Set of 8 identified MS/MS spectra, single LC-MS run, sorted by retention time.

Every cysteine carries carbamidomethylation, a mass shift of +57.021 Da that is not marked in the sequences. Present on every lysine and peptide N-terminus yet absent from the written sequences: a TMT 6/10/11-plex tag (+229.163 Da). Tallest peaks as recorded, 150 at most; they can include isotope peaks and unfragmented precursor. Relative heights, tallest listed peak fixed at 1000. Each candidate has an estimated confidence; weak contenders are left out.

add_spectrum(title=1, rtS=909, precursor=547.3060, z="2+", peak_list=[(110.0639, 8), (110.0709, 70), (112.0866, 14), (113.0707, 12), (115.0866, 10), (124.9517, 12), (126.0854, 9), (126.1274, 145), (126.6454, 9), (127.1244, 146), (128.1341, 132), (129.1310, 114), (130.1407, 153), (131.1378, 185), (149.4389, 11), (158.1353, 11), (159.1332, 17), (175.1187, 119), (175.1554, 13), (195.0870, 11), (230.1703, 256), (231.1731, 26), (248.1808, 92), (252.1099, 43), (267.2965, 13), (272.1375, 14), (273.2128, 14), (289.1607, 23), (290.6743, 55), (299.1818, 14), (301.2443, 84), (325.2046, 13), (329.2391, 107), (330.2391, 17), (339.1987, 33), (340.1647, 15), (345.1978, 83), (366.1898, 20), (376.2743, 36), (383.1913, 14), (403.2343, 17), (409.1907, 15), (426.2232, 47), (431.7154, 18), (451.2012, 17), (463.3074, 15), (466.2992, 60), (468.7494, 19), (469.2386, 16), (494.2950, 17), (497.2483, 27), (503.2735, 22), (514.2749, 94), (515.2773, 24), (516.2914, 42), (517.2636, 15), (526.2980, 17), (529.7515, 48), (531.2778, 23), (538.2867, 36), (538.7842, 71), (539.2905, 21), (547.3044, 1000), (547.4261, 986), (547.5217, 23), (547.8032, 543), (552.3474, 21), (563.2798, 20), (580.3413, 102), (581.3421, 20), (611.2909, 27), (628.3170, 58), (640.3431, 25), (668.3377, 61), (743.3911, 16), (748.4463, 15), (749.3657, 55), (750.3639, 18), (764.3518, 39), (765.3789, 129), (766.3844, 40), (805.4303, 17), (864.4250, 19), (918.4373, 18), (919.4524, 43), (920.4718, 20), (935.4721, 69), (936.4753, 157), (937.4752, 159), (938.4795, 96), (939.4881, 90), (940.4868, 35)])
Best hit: VHNPAGNR
Certainty: 98%
Also possible: none
Peak identities: y_1 at 175.1187 | y_2 at 289.1607 | y_5 at 514.2749 | y_6 at 628.3170 | y_7 at 765.3789 | y_7^2 at 383.1913 | b_1 at 329.2391 | b_2 at 466.2992 | b_3 at 580.3413 | b_4^2 at 339.1987 | b_6^2 at 403.2343 | y_2-17 at 272.1375 | y_5-17 at 497.2483 | y_6-17 at 611.2909 | a_1 at 301.2443 | a_3 at 552.3474 | prec^2 at 547.3044 | int(NPAG) at 340.1647 | imm H at 110.0709 | imm R-17 at 112.0866 | whole tag at 230.1703 | tag reporter at 126.1274 | tag reporter at 127.1244 | tag reporter at 128.1341 | tag reporter at 129.1310 | tag reporter at 130.1407 | tag reporter at 131.1378 | whole tag isotope at 231.1731 | b_1 isotope at 330.2391 | y_5 isotope at 515.2773 | prec^2 isotope at 547.8032 | b_3 isotope at 581.3421 | y_7 isotope at 766.3844

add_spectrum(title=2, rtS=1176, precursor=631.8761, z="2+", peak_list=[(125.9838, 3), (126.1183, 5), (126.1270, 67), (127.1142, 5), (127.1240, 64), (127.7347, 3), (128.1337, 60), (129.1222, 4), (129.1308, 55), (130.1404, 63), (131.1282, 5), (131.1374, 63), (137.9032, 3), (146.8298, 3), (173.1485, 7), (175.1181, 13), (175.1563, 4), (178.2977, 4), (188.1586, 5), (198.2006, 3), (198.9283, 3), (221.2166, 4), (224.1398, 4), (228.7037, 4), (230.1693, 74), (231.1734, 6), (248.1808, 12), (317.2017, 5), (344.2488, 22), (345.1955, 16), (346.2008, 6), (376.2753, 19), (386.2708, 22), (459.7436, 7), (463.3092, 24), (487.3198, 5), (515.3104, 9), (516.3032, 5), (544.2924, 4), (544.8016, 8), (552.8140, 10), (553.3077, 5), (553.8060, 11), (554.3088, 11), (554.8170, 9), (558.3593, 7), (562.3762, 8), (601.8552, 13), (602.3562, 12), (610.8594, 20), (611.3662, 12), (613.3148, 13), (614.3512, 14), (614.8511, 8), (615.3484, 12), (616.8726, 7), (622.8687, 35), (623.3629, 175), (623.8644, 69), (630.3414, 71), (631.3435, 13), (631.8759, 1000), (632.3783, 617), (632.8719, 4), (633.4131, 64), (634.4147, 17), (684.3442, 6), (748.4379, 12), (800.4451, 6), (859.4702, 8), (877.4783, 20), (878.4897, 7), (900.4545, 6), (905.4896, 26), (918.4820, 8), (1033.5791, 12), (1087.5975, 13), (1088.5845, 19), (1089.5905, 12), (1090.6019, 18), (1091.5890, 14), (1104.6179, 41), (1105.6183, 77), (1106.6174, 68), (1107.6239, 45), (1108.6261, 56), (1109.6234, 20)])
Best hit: REDAVSK
Certainty: 90%
Also possible: none
Peak identities: y_1 at 376.2753 | y_2 at 463.3092 | y_3 at 562.3762 | y_5 at 748.4379 | y_6 at 877.4783 | b_1 at 386.2708 | b_2 at 515.3104 | b_5 at 800.4451 | y_6-18 at 859.4702 | b_3-17 at 613.3148 | b_4-17 at 684.3442 | a_2 at 487.3198 | prec-18^2 at 622.8687 | prec-17^2 at 623.3629 | prec^2 at 631.8759 | whole tag at 230.1693 | tag reporter at 126.1183 | tag reporter at 126.1270 | tag reporter at 127.1240 | tag reporter at 128.1337 | tag reporter at 129.1308 | tag reporter at 130.1404 | tag reporter at 131.1374 | whole tag isotope at 231.1734 | prec-17^2 isotope at 623.8644 | prec^2 isotope at 632.3783

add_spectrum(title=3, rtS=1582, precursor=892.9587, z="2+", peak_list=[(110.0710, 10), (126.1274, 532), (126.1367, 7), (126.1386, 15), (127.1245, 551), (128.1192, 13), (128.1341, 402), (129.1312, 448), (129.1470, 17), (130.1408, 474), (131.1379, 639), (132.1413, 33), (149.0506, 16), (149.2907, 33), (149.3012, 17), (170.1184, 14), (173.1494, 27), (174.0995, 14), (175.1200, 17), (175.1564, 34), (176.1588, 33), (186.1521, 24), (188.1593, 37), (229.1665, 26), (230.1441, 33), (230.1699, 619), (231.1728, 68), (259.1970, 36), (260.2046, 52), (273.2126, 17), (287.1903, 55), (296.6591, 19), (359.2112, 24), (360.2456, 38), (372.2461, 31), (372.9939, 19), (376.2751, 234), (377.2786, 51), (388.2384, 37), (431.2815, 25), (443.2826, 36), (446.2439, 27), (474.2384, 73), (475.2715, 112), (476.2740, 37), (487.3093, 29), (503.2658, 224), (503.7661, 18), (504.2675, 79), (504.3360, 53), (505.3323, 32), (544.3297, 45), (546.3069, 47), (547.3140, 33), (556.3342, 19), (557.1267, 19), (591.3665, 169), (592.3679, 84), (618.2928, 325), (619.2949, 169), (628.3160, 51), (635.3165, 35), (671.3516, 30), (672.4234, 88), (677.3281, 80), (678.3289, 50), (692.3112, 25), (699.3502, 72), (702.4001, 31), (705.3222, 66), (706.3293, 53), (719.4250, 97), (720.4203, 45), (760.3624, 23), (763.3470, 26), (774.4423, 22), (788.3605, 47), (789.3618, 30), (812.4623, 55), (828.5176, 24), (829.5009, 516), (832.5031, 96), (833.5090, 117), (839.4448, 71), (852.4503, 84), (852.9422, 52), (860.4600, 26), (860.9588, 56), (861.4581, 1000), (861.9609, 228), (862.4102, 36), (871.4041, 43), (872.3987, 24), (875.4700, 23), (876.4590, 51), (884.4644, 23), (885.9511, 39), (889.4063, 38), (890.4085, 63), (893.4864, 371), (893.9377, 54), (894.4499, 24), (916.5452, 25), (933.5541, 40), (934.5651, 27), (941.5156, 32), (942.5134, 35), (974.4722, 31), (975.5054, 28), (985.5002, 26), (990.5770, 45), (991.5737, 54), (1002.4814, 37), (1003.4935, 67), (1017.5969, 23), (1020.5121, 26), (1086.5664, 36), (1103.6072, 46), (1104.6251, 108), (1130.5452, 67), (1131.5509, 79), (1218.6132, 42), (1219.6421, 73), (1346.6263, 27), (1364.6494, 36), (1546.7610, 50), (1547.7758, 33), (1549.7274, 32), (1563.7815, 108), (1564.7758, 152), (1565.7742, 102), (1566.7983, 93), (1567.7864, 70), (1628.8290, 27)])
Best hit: GTDDSM(+15.99)TLQSQK
Certainty: 99%
Also possible: none
Peak identities: y_1 at 376.2751 | y_2 at 504.3360 | y_3 at 591.3665 | y_4 at 719.4250 | y_5 at 832.5031 | y_6 at 933.5541 | b_1 at 287.1903 | b_2 at 388.2384 | b_3 at 503.2658 | b_4 at 618.2928 | b_5 at 705.3222 | y_2-17 at 487.3093 | y_4-17 at 702.4001 | b_6-64 at 788.3605 | b_7-64 at 889.4063 | b_9-64 at 1130.5452 | a_1 at 259.1970 | a_2 at 360.2456 | a_3 at 475.2715 | a_5 at 677.3281 | prec-64^2 at 860.9588 | whole tag at 230.1699 | tag reporter at 126.1274 | tag reporter at 126.1367 | tag reporter at 127.1245 | tag reporter at 128.1341 | tag reporter at 129.1312 | tag reporter at 130.1408 | tag reporter at 131.1379 | tag reporter isotope at 132.1413 | whole tag isotope at 231.1728 | y_1 isotope at 377.2786 | a_3 isotope at 476.2740 | b_3 isotope at 504.2675 | y_3 isotope at 592.3679 | b_4 isotope at 619.2949 | a_5 isotope at 678.3289 | b_5 isotope at 706.3293 | b_6-64 isotope at 789.3618 | y_6 isotope at 934.5651 | b_9-64 isotope at 1131.5509

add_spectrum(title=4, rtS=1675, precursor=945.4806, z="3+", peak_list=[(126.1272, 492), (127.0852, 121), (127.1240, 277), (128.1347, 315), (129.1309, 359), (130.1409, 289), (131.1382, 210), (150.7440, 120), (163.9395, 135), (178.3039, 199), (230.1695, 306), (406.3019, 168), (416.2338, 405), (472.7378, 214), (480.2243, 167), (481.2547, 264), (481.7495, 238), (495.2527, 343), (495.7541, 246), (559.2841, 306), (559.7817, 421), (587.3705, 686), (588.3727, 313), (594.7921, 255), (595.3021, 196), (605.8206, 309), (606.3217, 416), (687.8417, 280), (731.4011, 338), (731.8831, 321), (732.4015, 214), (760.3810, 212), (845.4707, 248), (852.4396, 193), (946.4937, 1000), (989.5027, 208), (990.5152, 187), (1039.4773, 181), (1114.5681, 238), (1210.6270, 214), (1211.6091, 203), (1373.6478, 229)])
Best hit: GEPGPQGHAGAQGPPGPPGNNGSPGGK
Certainty: 90%
Also possible: none
Peak identities: y_4 at 587.3705 | y_7 at 845.4707 | y_11 at 1210.6270 | y_11^2 at 605.8206 | b_2 at 416.2338 | b_7 at 852.4396 | b_8 at 989.5027 | b_8^2 at 495.2527 | b_10^2 at 559.2841 | b_11^2 at 594.7921 | whole tag at 230.1695 | tag reporter at 126.1272 | tag reporter at 127.1240 | tag reporter at 128.1347 | tag reporter at 129.1309 | tag reporter at 130.1409 | tag reporter at 131.1382 | b_8^2 isotope at 495.7541 | b_10^2 isotope at 559.7817 | y_4 isotope at 588.3727 | y_11^2 isotope at 606.3217

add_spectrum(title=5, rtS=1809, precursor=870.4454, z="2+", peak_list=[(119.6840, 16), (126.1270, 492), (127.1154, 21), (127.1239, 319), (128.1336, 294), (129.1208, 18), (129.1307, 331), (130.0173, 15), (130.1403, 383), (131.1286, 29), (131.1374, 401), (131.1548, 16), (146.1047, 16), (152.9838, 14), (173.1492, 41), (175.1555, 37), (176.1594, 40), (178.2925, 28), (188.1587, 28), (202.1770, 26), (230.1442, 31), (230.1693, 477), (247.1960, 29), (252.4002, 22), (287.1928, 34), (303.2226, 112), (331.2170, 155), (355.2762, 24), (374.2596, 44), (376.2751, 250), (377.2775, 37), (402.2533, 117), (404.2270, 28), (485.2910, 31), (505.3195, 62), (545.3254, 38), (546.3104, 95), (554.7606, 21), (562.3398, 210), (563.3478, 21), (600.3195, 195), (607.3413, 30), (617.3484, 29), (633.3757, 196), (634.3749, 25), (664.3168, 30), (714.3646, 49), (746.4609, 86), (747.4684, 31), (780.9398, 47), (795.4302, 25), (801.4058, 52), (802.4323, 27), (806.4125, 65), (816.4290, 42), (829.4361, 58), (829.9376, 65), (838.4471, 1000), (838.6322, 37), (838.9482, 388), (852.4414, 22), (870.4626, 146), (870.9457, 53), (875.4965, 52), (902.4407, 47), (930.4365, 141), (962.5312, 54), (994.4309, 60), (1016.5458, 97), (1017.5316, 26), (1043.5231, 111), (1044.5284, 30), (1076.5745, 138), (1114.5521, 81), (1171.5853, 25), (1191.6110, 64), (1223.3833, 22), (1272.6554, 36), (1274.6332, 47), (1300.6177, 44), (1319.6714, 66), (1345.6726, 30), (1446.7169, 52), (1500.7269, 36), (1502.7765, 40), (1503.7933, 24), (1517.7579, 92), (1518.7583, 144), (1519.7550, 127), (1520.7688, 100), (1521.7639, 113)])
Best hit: TAM(+15.99)DNSEIAGEK
Certainty: 99%
Also possible: none
Peak identities: y_1 at 376.2751 | y_2 at 505.3195 | y_3 at 562.3398 | y_4 at 633.3757 | y_5 at 746.4609 | y_6 at 875.4965 | y_7 at 962.5312 | y_8 at 1076.5745 | y_9 at 1191.6110 | b_1 at 331.2170 | b_2 at 402.2533 | b_4 at 664.3168 | b_7 at 994.4309 | y_10-64 at 1274.6332 | y_11-64 at 1345.6726 | b_3-64 at 485.2910 | b_4-64 at 600.3195 | b_5-64 at 714.3646 | b_7-64 at 930.4365 | b_8-64 at 1043.5231 | b_9-64 at 1114.5521 | b_11-64 at 1300.6177 | a_1 at 303.2226 | a_2 at 374.2596 | prec-64^2 at 838.4471 | whole tag at 230.1693 | tag reporter at 126.1270 | tag reporter at 127.1239 | tag reporter at 128.1336 | tag reporter at 129.1307 | tag reporter at 130.1403 | tag reporter at 131.1374 | y_1 isotope at 377.2775 | y_3 isotope at 563.3478 | y_4 isotope at 634.3749 | y_5 isotope at 747.4684 | prec-64^2 isotope at 838.9482 | b_8-64 isotope at 1044.5284

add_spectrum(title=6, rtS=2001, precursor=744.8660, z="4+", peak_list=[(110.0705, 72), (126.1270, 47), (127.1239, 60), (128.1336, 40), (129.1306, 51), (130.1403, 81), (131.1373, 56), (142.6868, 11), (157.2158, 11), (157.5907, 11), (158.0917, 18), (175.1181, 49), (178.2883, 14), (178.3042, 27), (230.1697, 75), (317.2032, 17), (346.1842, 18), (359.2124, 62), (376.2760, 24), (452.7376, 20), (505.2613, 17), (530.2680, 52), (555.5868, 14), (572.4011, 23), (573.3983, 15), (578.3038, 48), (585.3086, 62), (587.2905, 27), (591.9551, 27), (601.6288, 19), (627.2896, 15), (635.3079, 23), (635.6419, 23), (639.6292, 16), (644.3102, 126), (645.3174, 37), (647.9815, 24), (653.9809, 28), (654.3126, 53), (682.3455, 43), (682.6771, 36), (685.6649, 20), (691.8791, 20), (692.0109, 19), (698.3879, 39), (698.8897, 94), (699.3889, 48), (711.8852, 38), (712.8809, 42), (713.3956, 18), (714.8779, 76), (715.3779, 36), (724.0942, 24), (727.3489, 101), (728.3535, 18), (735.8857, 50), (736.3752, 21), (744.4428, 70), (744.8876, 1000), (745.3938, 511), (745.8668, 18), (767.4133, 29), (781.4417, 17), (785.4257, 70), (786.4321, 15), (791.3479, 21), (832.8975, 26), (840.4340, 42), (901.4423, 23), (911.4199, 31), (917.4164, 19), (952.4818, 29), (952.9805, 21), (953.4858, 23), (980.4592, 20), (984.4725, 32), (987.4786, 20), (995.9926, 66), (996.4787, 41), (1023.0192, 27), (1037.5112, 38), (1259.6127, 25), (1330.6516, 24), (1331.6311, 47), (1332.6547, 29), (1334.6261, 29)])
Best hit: EPELSHSGSERPEHTGLLM(+15.99)GGPSGGGR
Certainty: 99%
Also possible: none
Peak identities: y_1 at 175.1181 | y_4 at 346.1842 | y_6 at 530.2680 | y_7 at 587.2905 | y_8 at 644.3102 | y_9 at 791.3479 | y_20^2 at 984.4725 | y_21^3 at 685.6649 | b_1 at 359.2124 | b_3 at 585.3086 | b_4 at 698.3879 | b_5 at 785.4257 | b_7^2 at 505.2613 | b_14^2 at 901.4423 | b_16^3 at 653.9809 | y_1-17 at 158.0917 | y_8-17 at 627.2896 | y_9-64 at 727.3489 | y_10-64 at 840.4340 | b_5-18 at 767.4133 | b_6-18^2 at 452.7376 | imm H at 110.0705 | whole tag at 230.1697 | tag reporter at 126.1270 | tag reporter at 127.1239 | tag reporter at 128.1336 | tag reporter at 129.1306 | tag reporter at 130.1403 | tag reporter at 131.1373 | y_8 isotope at 645.3174 | b_16^3 isotope at 654.3126 | y_9-64 isotope at 728.3535 | b_5 isotope at 786.4321

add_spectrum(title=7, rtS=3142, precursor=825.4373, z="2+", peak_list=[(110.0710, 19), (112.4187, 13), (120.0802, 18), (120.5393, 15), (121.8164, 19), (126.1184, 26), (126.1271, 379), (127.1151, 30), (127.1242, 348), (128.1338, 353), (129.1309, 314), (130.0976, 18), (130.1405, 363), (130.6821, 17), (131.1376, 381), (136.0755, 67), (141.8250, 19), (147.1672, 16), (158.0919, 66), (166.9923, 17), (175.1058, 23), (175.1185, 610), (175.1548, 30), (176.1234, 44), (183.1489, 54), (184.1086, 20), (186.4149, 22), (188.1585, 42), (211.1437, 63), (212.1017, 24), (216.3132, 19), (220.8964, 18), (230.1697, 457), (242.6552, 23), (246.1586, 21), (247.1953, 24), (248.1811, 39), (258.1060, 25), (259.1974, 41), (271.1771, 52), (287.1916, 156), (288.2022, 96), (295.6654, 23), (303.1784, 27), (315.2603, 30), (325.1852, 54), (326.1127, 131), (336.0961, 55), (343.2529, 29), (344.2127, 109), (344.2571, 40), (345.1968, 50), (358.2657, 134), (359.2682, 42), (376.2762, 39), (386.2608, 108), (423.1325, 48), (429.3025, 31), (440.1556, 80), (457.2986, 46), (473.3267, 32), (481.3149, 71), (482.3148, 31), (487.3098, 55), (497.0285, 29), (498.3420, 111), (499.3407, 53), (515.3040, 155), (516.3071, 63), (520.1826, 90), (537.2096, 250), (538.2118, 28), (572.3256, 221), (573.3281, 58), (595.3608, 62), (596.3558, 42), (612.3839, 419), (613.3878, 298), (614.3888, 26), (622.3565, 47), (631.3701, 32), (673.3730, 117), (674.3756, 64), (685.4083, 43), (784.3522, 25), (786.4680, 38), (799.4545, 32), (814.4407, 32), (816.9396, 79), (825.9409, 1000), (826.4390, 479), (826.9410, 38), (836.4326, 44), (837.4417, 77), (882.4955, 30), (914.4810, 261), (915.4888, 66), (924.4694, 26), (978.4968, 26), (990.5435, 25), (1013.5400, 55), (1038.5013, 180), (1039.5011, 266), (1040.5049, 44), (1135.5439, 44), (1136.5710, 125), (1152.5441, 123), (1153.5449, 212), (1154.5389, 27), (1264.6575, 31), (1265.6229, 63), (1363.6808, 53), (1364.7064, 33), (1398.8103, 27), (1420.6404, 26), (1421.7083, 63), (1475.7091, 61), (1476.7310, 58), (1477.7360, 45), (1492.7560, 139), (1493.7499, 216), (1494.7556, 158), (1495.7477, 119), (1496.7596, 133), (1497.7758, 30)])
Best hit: GVEGTYSDNPIIR
Certainty: 99%
Also possible: none
Peak identities: y_1 at 175.1185 | y_2 at 288.2022 | y_4 at 498.3420 | y_5 at 612.3839 | y_7 at 814.4407 | y_12 at 1363.6808 | b_1 at 287.1916 | b_2 at 386.2608 | b_3 at 515.3040 | b_4 at 572.3256 | b_5 at 673.3730 | b_6 at 836.4326 | b_8 at 1038.5013 | b_9 at 1152.5441 | y_1-17 at 158.0919 | y_2-17 at 271.1771 | y_4-17 at 481.3149 | y_5-17 at 595.3608 | a_1 at 259.1974 | a_2 at 358.2657 | a_3 at 487.3098 | prec-17^2 at 816.9396 | int(PI-28) at 183.1489 | int(NP-28) at 184.1086 | int(PI) at 211.1437 | int(NP) at 212.1017 | int(NPI) at 325.1852 | imm Y at 136.0755 | whole tag at 230.1697 | tag reporter at 126.1184 | tag reporter at 126.1271 | tag reporter at 127.1242 | tag reporter at 128.1338 | tag reporter at 129.1309 | tag reporter at 130.1405 | tag reporter at 131.1376 | y_1 isotope at 176.1234 | a_2 isotope at 359.2682 | y_4-17 isotope at 482.3148 | y_4 isotope at 499.3407 | b_3 isotope at 516.3071 | b_4 isotope at 573.3281 | y_5 isotope at 613.3878 | y_5 2nd isotope at 614.3888 | b_5 isotope at 674.3756

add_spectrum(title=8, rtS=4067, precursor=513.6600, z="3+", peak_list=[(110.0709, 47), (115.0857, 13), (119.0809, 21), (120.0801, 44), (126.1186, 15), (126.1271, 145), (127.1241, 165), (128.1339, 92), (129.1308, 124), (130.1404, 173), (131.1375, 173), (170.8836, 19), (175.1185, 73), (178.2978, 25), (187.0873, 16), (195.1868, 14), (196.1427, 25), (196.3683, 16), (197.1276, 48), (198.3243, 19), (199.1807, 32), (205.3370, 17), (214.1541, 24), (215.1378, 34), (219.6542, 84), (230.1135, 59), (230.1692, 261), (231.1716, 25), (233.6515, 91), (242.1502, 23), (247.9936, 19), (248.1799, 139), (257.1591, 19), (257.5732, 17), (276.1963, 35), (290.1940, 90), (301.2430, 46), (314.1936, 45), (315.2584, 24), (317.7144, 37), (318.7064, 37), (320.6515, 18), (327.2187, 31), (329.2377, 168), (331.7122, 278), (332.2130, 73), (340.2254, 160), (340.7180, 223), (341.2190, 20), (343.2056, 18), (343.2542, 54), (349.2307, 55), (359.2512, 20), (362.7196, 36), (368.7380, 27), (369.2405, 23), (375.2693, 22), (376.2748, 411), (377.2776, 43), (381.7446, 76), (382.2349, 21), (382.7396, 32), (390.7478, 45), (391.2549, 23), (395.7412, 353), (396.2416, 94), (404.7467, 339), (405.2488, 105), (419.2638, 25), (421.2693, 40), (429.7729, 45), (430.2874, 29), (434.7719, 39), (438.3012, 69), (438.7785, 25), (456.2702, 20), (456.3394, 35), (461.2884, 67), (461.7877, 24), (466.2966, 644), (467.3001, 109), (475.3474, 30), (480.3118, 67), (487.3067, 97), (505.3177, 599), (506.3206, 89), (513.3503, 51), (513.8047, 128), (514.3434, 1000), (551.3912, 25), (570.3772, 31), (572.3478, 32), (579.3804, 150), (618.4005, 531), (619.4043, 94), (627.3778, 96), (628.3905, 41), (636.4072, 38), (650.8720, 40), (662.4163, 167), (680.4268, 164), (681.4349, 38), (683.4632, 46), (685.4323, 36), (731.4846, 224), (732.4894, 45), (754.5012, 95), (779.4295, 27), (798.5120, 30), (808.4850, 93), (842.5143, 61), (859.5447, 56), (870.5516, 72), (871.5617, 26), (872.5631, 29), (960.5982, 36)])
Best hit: VHLTQLLEK
Certainty: 99%
Also possible: none
Peak identities: y_1 at 376.2748 | y_2 at 505.3177 | y_3 at 618.4005 | y_4 at 731.4846 | y_5 at 859.5447 | y_6 at 960.5982 | b_1 at 329.2377 | b_2 at 466.2966 | b_2^2 at 233.6515 | b_3 at 579.3804 | b_3^2 at 290.1940 | b_4 at 680.4268 | b_4^2 at 340.7180 | b_5 at 808.4850 | b_5^2 at 404.7467 | b_6^2 at 461.2884 | y_1-17 at 359.2512 | y_2-18 at 487.3067 | y_5-17 at 842.5143 | y_5-18^2 at 421.2693 | b_4-18 at 662.4163 | b_4-18^2 at 331.7122 | b_5-18^2 at 395.7412 | a_1 at 301.2430 | a_2 at 438.3012 | a_3 at 551.3912 | int(LT-18) at 197.1276 | int(QL-28) at 214.1541 | int(LT) at 215.1378 | int(TQ) at 230.1135 | int(QL) at 242.1502 | imm H at 110.0709 | whole tag at 230.1692 | tag reporter at 126.1186 | tag reporter at 126.1271 | tag reporter at 127.1241 | tag reporter at 128.1339 | tag reporter at 129.1308 | tag reporter at 130.1404 | tag reporter at 131.1375 | whole tag isotope at 231.1716 | b_4-18^2 isotope at 332.2130 | b_4^2 isotope at 341.2190 | y_1 isotope at 377.2776 | b_5-18^2 isotope at 396.2416 | b_5^2 isotope at 405.2488 | b_6^2 isotope at 461.7877 | b_2 isotope at 467.3001 | y_2 isotope at 506.3206 | y_3 isotope at 619.4043 | b_4 isotope at 681.4349 | y_4 isotope at 732.4894

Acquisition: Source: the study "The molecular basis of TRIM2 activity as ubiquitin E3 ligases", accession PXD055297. Organisms in this study: Homo sapiens and Mus musculus. Experimental condition: method: TMT isobaric labelling, high pH reversed-phase fractionation, nanoLC-MS/MS DDA; fraction: fraction 7. Proteins were proteolysed with trypsin. Method used for fragmentation: HCD.